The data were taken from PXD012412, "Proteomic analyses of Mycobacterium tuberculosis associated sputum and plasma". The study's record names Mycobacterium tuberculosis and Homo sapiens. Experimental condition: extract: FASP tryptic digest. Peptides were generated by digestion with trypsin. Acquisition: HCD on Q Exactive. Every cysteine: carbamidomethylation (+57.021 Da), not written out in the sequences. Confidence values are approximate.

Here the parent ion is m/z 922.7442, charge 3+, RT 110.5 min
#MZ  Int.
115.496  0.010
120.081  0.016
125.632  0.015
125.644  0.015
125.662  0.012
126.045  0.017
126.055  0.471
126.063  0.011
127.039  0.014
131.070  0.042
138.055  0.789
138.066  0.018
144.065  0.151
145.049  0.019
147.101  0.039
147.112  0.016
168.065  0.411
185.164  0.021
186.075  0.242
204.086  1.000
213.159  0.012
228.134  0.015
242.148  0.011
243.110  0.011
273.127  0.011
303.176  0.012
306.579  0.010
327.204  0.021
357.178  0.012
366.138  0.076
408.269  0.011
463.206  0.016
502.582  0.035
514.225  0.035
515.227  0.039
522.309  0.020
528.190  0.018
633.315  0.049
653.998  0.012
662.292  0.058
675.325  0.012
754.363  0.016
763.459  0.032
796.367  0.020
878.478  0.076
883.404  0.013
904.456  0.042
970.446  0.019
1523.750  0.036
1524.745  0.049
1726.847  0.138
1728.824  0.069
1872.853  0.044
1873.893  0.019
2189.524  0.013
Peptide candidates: {"LVNLNSSYGLCAGR, glycosylated (about 1241 Da of glycan, composition uncertain), taking the precursor as the M+1 isotope peak": "90%"}
Assigned peaks:
* 303.176 = y3
* 463.206 = y4
* 633.315 = y6
* 796.367 = y7
* 883.404 = y8
* 970.446 = y9
* 213.159 = b2
* 327.204 = b3
* 185.164 = a2
* 138.055 = oxonium HexNAc fragment
* 144.065 = oxonium HexNAc fragment
* 168.065 = oxonium HexNAc-2H2O
* 186.075 = oxonium HexNAc-H2O
* 204.086 = oxonium HexNAc
* 366.138 = oxonium HexHexNAc
* 528.190 = oxonium Hex2HexNAc
* 1523.750 = Y0
* 1726.847 = Y1
* 228.134 = internal-NL
* 1524.745 = Y0 M+1